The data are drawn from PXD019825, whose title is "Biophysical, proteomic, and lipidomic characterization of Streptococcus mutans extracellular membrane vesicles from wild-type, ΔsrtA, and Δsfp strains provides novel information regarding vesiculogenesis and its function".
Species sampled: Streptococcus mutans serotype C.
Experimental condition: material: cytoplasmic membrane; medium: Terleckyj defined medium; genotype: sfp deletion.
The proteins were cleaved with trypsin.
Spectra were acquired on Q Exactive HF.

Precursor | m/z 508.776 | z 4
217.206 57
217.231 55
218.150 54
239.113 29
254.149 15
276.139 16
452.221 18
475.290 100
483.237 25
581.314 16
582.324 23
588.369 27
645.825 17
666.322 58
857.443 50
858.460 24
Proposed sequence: M(+15.99)KFTELHLAEDILSAVAK (0.90)
Modifications: oxidation on M1
Matched intensity: 47%
Bond coverage: 6 of 17
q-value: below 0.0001
Precursor neutral mass: 2031.075 Da
Interpreted peaks:
475.290 y5+
666.322 b11++
218.150 y2+
588.369 y6+
452.221 b7++
276.139 b2+